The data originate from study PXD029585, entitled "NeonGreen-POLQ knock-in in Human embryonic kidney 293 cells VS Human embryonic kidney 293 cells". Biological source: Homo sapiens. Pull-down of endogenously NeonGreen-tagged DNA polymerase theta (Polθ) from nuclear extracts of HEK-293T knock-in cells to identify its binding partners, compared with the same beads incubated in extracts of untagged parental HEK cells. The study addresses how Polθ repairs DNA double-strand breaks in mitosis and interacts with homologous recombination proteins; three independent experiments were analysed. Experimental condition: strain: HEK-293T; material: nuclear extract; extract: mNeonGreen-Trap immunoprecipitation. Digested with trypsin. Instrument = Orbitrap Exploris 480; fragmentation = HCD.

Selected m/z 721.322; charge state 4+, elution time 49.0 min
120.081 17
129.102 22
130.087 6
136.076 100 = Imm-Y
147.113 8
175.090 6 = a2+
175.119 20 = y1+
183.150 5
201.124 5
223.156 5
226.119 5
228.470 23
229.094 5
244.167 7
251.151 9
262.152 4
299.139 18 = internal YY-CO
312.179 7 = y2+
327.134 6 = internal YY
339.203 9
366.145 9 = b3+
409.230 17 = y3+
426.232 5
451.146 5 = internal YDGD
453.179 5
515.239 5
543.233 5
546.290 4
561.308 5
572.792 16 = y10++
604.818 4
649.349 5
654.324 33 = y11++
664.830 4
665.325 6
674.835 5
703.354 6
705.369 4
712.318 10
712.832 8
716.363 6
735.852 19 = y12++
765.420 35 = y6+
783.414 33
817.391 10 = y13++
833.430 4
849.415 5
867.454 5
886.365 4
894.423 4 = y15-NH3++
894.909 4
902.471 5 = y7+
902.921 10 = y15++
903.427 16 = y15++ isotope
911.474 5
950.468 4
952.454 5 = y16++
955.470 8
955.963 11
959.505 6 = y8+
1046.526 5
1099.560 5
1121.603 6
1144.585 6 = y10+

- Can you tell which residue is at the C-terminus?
  R, arginine.

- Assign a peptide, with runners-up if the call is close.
  VCYYYDGDVGNYYYGQGHPMKPHR - 0.90

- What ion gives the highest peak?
  m/z: 136.076 | Ion: Imm-Y | Description: the immonium ion of tyrosine

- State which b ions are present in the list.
  b3.

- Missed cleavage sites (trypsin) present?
  There are none.